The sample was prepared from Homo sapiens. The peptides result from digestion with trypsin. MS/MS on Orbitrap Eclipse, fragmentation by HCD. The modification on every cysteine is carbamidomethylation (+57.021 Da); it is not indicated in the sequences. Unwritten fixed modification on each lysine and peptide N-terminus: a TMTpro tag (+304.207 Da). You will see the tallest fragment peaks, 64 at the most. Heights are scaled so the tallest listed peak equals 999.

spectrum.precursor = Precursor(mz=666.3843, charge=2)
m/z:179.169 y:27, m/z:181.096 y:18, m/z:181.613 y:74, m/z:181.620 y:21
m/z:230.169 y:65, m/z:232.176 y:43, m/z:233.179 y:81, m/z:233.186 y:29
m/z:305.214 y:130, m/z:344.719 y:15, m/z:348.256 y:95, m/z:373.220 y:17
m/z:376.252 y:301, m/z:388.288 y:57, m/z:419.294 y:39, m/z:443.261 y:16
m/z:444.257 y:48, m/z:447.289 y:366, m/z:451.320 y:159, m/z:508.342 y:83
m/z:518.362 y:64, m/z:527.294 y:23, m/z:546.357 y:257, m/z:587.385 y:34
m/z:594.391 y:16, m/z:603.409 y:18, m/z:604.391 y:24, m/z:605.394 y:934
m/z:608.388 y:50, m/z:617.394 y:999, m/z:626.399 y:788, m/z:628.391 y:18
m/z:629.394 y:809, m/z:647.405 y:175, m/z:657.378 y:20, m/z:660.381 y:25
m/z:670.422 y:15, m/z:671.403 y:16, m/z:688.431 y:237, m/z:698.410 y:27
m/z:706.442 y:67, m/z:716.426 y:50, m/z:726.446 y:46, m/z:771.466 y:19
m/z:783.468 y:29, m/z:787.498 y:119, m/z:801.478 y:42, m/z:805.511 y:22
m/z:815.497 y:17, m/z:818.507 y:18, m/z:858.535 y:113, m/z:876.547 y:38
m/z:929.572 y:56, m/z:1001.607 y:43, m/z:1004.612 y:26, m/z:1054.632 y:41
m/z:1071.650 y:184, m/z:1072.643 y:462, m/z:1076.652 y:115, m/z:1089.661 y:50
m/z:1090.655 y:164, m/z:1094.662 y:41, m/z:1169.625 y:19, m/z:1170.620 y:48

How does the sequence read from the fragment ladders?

Precursor m/z 666.3843, charge 2+, neutral mass 1330.754 Da.

Start at 19.018 (water plus a proton) and follow the y series from the C-terminus:
y1 451.320: +432.302 = K(+304.21)
y2 508.342: +57.022 = G
y3 605.394: +97.052 = P
The last y ion falls 726.37 short of MH+, which corresponds to a stretch that the mass alone does not identify

Beginning at a proton (1.007), read the b ions from the N-terminus:
b1 376.252: +375.245 = A with the terminal +304.21
b2 447.289: +71.037 = A
b3 546.357: +99.068 = V

Joining the ladders at b 546.357 and y 605.394: 181.02 = T(+79.97)

The matched peptide reads AAVT(+79.97)PGK and has a calculated mass of 1330.751 Da.

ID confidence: 99%
Annotation: y(1) at 451.320; y(2) at 508.342; y(3) at 605.394; b(1) at 376.252; b(2) at 447.289; b(3) at 546.357; y(3)-H2O at 587.385; y(4)-H3PO4 at 688.431; y(4)-H3PO4²⁺ at 344.719; y(5)-H3PO4 at 787.498; y(6)-H3PO4 at 858.535; b(4)-H3PO4 at 629.394; b(5)-H3PO4 at 726.446; b(6)-H3PO4 at 783.468; a(1) at 348.256; a(2) at 419.294; a(3) at 518.362; p-H3PO4²⁺ at 617.394; p-H2O²⁺ at 657.378; tag ion at 305.214